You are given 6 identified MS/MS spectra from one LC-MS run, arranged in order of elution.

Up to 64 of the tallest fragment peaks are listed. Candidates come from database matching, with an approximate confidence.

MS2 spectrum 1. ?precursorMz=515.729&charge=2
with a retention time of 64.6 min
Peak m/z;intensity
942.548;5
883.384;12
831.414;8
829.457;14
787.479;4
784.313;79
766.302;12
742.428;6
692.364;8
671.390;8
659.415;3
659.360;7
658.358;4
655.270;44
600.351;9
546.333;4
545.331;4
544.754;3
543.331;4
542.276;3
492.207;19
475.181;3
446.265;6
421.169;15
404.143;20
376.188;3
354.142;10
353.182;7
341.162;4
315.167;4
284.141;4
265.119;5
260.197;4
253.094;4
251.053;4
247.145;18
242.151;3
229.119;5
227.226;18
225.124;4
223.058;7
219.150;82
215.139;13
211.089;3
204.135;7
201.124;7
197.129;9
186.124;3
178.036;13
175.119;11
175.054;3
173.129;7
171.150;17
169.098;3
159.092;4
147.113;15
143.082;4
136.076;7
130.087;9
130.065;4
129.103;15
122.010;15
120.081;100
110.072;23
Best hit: FVEYAPC[+45.9877]R
Estimated probability: 90%
Ion assignments: y1+ 175.119; y3+ 421.169; y4+ 492.207; y5+ 655.270; y6+ 784.313; y7+ 883.384; b2+ 247.145; b3+ 376.188; y3-NH3+ 404.143; y4-NH3+ 475.181; y6-H2O+ 766.302; a2+ 219.150; AP internal 169.098; VE-CO internal 201.124; VE internal 229.119; immonium F 120.081; immonium Y 136.076

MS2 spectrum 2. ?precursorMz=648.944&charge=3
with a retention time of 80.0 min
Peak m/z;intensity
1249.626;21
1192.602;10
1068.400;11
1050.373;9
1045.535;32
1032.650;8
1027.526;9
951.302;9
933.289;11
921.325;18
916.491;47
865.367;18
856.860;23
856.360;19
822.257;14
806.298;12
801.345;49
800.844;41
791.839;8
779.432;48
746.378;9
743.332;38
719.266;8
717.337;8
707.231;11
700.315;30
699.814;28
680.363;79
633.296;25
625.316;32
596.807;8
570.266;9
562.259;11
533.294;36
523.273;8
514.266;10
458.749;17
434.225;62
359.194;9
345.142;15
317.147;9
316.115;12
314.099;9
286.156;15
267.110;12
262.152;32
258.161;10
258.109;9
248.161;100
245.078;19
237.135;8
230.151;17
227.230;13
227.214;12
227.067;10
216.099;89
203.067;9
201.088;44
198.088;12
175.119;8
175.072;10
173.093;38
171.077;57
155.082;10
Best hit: SGAEDSC[+45.9877]GFEHVFVGETK
Estimated probability: 90%
Ion assignments: y2+ 248.161; y4+ 434.225; y5+ 533.294; y6+ 680.363; y7+ 779.432; y8+ 916.491; y8++ 458.749; y9+ 1045.535; y9++ 523.273; y10+ 1192.602; y10++ 596.807; y11+ 1249.626; y11++ 625.316; y12++ 699.814; y13++ 743.332; y14++ 800.844; y15++ 865.367; b3+ 216.099; b4+ 345.142; y2-H2O+ 230.151; y3-H2O+ 359.194; y9-H2O+ 1027.526; y9-H2O++ 514.266; y14-H2O++ 791.839; y15-H2O++ 856.360; y15-NH3++ 856.860; b3-H2O+ 198.088; a4+ 317.147; AE-CO internal 173.093; DS-CO internal 175.072; AE internal 201.088; DS internal 203.067; ED-H2O internal 227.067; HV internal 237.135; ED internal 245.078; GAE internal 258.109; EH internal 267.110; AED internal 316.115; y12++ 13C 700.315; y14++ 13C 801.345

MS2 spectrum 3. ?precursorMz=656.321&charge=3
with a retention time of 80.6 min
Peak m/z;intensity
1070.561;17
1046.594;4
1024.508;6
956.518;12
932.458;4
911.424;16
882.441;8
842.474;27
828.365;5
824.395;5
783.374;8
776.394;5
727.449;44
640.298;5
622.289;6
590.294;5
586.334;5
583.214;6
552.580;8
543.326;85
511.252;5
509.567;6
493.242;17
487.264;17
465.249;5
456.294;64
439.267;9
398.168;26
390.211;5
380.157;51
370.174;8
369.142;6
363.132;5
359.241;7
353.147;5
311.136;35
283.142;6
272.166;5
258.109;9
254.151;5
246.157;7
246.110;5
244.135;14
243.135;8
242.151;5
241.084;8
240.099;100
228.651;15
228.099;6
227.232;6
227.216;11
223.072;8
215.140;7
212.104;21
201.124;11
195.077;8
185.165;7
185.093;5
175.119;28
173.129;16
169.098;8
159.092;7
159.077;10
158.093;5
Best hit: TAQSAVEQQLSSFQTDAR
Estimated probability: 90%
Ion assignments: y1+ 175.119; y2+ 246.157; y5+ 590.294; y7+ 824.395; y8+ 911.424; y9+ 1024.508; y1-NH3+ 158.093; b3-H2O+ 283.142; b4-H2O+ 370.174

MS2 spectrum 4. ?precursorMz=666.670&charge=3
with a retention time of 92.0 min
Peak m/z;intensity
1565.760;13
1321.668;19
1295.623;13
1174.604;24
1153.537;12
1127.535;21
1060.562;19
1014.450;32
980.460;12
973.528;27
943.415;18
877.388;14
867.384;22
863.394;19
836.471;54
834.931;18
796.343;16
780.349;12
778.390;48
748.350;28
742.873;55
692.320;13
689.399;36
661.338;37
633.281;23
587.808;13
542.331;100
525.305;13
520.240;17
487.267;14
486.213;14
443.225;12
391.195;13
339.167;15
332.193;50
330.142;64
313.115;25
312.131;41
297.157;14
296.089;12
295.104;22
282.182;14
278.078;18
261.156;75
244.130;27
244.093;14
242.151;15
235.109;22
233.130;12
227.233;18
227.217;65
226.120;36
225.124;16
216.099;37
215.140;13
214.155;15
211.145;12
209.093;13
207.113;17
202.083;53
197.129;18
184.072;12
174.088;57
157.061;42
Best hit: NSQLAYFNSHFFPLANK
Estimated probability: 99%
Ion assignments: y2+ 261.156; y3+ 332.193; y5+ 542.331; y6+ 689.399; y7+ 836.471; y8+ 973.528; y8++ 487.267; y9+ 1060.562; y10+ 1174.604; y10++ 587.808; y11+ 1321.668; y11++ 661.338; y12++ 742.873; y13++ 778.390; y14++ 834.931; b2+ 202.083; b3+ 330.142; b4+ 443.225; y2-NH3+ 244.130; y5-NH3+ 525.305; b2-H2O+ 184.072; b3-H2O+ 312.131; b3-NH3+ 313.115; a2+ 174.088; AY-CO internal 207.113; PL internal 211.145; QL-CO internal 214.155; SQ internal 216.099; AY internal 235.109; QL internal 242.151; PLA internal 282.182; FNSH internal 486.213

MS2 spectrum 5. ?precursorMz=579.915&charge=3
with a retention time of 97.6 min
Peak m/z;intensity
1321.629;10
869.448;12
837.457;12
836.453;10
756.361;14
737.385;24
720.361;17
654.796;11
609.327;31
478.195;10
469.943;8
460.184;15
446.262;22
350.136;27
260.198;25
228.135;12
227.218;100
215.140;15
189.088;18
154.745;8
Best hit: DTFNSC[+45.9877]GMVQYADIK
Estimated probability: 90%
Ion assignments: y2+ 260.198; y4+ 446.262; y5+ 609.327; y6+ 737.385; y7+ 836.453; b4+ 478.195; y6-NH3+ 720.361; b4-H2O+ 460.184; a2+ 189.088; VQ internal 228.135; YAD internal 350.136

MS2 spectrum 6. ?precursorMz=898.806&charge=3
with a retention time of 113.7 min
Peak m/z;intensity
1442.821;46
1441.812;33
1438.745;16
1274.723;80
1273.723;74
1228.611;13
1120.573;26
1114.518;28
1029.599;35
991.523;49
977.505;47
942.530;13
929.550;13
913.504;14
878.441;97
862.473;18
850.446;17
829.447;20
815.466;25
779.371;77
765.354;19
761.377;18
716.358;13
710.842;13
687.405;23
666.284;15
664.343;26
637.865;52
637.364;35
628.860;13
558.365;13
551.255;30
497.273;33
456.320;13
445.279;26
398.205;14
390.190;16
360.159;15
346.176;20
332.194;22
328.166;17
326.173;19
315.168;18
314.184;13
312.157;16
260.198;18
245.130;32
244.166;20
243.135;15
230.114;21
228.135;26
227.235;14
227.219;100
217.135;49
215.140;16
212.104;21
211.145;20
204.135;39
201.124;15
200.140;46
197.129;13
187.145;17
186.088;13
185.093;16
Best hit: QVTSVYTTQTGSPAPFTLQELLQGK
Estimated probability: 90%
Ion assignments: y2+ 204.135; y3+ 332.194; y4+ 445.279; y5+ 558.365; y6+ 687.405; y7+ 815.466; y9+ 1029.599; y11+ 1273.723; y11++ 637.364; y13+ 1441.812; b2+ 228.135; y3-H2O+ 314.184; y3-NH3+ 315.168; b3-NH3+ 312.157; b4-H2O+ 398.205; b5-H2O+ 497.273; a2+ 200.140; PFT-H2O internal 328.166; PFT internal 346.176; y11++ 13C 637.865; y11+ 13C 1274.723; y13+ 13C 1442.821

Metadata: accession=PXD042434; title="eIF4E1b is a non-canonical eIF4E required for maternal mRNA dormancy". Sampled organism(s): Danio rerio. Cleavage enzyme: trypsin. MS2 fragmentation method: HCD.